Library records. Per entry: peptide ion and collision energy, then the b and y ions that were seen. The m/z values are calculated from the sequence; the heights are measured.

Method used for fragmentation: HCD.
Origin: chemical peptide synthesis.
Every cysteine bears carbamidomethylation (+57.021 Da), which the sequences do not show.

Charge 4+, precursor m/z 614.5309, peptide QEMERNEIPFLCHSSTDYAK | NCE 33
147.113,68.4 y1
218.150,25.8 y2
258.108,6.2 b2
381.213,37.5 y3
454.709,19.1 y8++
459.193,5.7 b7++
475.887,12.8 y12+++
534.724,6.5 y9++
591.266,16.9 y10++
591.268,16.9 b14+++
597.288,11.6 y5
664.801,20.9 y11++
684.320,23.6 y6
713.327,100.0 y12++
733.338,6.1 y18+++
771.352,71.8 y7
774.353,10.9 b12++
788.336,4.8 b6
908.411,40.6 y8
917.378,24.5 b7
1030.462,11.2 b8
1068.442,25.4 y9
1181.526,15.4 y10

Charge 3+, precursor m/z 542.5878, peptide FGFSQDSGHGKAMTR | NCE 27
175.119,4.2 y1
205.097,19.2 b2
276.167,1.0 y2
352.166,6.5 b3
400.713,1.4 y7++
472.740,12.2 y9++
478.244,5.4 y4
530.254,21.8 y10++
594.283,22.8 y11++
637.799,100.0 y12++
663.361,6.0 y6
711.333,58.4 y13++
739.844,87.4 y14++
944.473,1.5 y9

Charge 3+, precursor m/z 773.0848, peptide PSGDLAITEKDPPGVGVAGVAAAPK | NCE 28
147.113,6.2 y1
185.092,9.2 b2
242.114,2.5 b3
244.166,35.8 y2
315.203,7.6 y3
357.140,15.2 b4
457.277,5.0 y5
470.225,6.1 b5
541.262,14.7 b6
547.322,7.3 y13++
564.283,14.8 b11++
595.848,100.0 y14++
612.809,9.7 b12++
653.362,3.4 y15++
654.346,10.6 b7
684.404,21.4 y8
739.380,16.9 b15++
755.393,17.4 b8
781.930,8.0 y17++
783.472,3.7 y9
817.425,7.6 b17++
832.454,8.2 y18++
840.494,31.3 y10
881.455,4.9 b19++
884.436,5.7 b9
888.996,8.3 y19++
924.515,7.1 y20++
996.584,7.0 y12
1002.026,4.6 b22++
1067.081,5.4 y23++
1093.636,13.8 y13
1110.597,6.6 y24++
1127.558,23.1 b11
1190.689,19.1 y14
1305.716,4.0 y15

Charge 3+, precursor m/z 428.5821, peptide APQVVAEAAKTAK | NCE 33
147.113,28.7 y1
169.097,27.3 b2
218.150,13.0 y2
224.150,1.9 y4++
259.668,10.9 y5++
295.187,31.6 y6++
297.156,11.6 b3
319.198,39.5 y3
359.708,7.4 y7++
395.227,34.4 y8++
396.224,23.4 b4
444.761,24.5 y9++
447.293,31.9 y4
494.295,22.9 y10++
495.293,32.6 b5
518.330,51.9 y5
533.798,1.4 b11++
558.325,10.0 y11++
566.330,8.1 b6
589.367,82.5 y6
606.851,1.9 y12++
695.372,8.8 b7
718.409,48.5 y7
766.409,2.1 b8
789.446,100.0 y8
888.515,50.6 y9
987.583,11.8 y10

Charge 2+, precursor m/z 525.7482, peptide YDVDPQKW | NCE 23
205.097,25.8 y1
279.098,100.0 b2
279.655,2.8 y4++
333.192,20.7 y2
378.166,13.9 b3
386.703,2.0 y6++
444.217,1.9 y7++
461.251,2.8 y3
493.193,38.1 b4
558.303,89.9 y4
590.246,3.4 b5
673.330,48.8 y5
718.304,10.5 b6
772.399,58.4 y6
846.399,14.8 b7
887.426,32.9 y7

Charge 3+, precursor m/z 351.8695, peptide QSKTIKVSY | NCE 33
182.081,100.0 y1
216.098,1.4 b2
269.113,36.0 y2
344.193,3.2 b3
368.182,1.4 y3
445.241,6.9 b4
496.277,28.8 y4
558.325,18.2 b5
609.361,5.1 y5
710.408,4.0 y6

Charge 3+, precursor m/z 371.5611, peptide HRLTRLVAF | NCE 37
147.587,1.7 b2++
166.086,42.4 y1
237.123,3.4 y2
254.653,1.0 b4++
294.167,5.1 b2
332.704,100.0 b5++
389.246,24.1 b6++
407.251,1.5 b3
438.780,21.7 b7++
474.299,3.3 b8++
488.309,0.6 y8++
508.299,2.7 b4
664.400,1.0 b5
706.425,0.5 y6
777.484,1.8 b6
819.509,0.7 y7
876.553,2.4 b7

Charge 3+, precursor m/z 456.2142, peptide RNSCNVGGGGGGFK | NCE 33
147.113,9.7 y1
233.126,1.8 y5++
259.611,2.2 b4++
261.637,2.7 y6++
271.151,5.6 b2
290.148,2.4 y7++
294.181,9.7 y2
316.632,2.7 b5++
318.659,0.9 y8++
351.203,6.7 y3
358.183,16.4 b3
366.166,4.6 b6++
408.224,8.7 y4
465.246,11.7 y5
518.214,26.3 b4
522.267,16.7 y6
579.289,26.1 y7
632.257,89.6 b5
636.310,100.0 y8
731.325,3.4 b6
735.378,4.2 y9
788.347,1.3 b7
849.421,0.6 y10

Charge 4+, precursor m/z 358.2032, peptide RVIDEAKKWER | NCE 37
175.119,41.5 y1
245.624,0.2 y3++
256.177,100.0 b2
273.161,1.2 y6+++
304.162,22.1 y2
309.672,4.1 y4++
369.261,23.0 b3
373.719,9.9 y5++
392.212,0.2 y9+++
406.735,1.2 b7++
409.238,7.0 y6++
425.235,0.3 y10+++
473.759,1.4 y7++
484.288,22.5 b4
490.241,53.9 y3
531.272,2.5 y8++
613.330,2.1 b5
618.336,49.9 y4
684.367,0.3 b6
746.431,8.9 y5
812.462,0.2 b7
817.468,5.7 y6
946.510,0.4 y7
1061.537,0.2 y8

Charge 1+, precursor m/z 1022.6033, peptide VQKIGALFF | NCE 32
228.134,100.0 b2
313.155,13.4 y2
356.229,35.5 b3
469.313,90.4 b4
526.335,30.5 b5
597.372,50.4 b6
710.456,49.5 b7
795.476,51.0 y7
857.524,31.7 b8

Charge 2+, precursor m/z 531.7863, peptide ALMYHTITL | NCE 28
132.102,100.0 y1
185.128,43.2 b2
233.150,80.5 y2
316.169,6.5 b3
439.726,7.3 y7++
466.239,13.6 b8++
584.340,13.2 y5
616.291,9.5 b5
717.339,25.3 b6
830.423,23.5 b7
878.444,52.9 y7
931.471,30.9 b8

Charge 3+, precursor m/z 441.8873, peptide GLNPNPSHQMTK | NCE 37
147.113,37.5 y1
171.113,49.9 b2
248.160,34.5 y2
285.156,4.7 b3
322.663,8.5 y5++
366.179,10.5 y6++
379.201,18.0 y3
414.705,34.1 y7++
471.727,4.0 y8++
507.260,25.6 y4
520.253,6.9 y9++
644.318,37.4 y5
731.350,32.9 y6
828.403,100.0 y7
942.446,13.9 y8

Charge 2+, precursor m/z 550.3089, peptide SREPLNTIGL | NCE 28
132.102,43.7 y1
189.123,44.0 y2
302.207,8.1 y3
349.185,4.6 b6++
373.183,7.7 b3
399.709,48.3 b7++
456.251,2.9 b8++
484.762,3.9 b9++
583.320,19.7 b5
697.363,26.5 b6
798.410,100.0 b7
911.495,46.0 b8
968.516,23.2 b9

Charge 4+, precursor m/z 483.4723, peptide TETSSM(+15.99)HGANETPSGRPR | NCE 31
231.098,38.4 b2
335.193,11.3 y6++
385.717,22.1 y7++
426.881,5.3 y12+++
450.238,5.1 y8++
504.904,19.1 y14+++
507.260,9.2 y9++
533.915,32.6 y15+++
542.778,14.7 y10++
567.597,100.0 y16+++
571.289,34.6 y11++
610.611,7.7 y17+++
639.819,27.2 y12++
669.379,7.2 y6
756.852,4.8 y14++